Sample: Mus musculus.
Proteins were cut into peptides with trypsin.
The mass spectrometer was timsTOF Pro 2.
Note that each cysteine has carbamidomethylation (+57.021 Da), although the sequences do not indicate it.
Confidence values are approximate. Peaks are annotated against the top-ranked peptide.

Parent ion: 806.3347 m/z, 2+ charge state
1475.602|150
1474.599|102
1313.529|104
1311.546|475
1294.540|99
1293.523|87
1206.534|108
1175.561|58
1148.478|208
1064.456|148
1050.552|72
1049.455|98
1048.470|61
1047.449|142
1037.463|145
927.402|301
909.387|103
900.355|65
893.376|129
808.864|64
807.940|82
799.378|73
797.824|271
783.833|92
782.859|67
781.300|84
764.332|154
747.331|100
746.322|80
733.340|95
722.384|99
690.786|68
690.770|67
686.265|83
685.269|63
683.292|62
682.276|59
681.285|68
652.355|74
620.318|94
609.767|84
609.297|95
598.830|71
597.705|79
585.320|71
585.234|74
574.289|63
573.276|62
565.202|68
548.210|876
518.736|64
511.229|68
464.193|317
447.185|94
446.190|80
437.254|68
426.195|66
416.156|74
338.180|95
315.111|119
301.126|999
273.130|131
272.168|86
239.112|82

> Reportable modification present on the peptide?
No, there is none to report.

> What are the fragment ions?
y5 548.210, y6 +H 685.269, y8 +NT 900.355, y9 +F 1047.449, y10 +T 1148.478, y11 +Y 1311.546, y12 +Y 1474.599, b2 +HY 301.126, b3 +Y 464.193, b7 927.402, b8 +H 1064.456, b10^2+ +PG 609.767, y11-H2O 1293.523, b3-H2O 446.190, b7-H2O 909.387, a2 273.130, p-NH3^2+ 797.824, TH internal 239.112, PGC internal 315.111, PGCT internal 416.156, y12 iso1 1475.602

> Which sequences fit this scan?
HYYTFNTHPGCTN
Certainty: 99%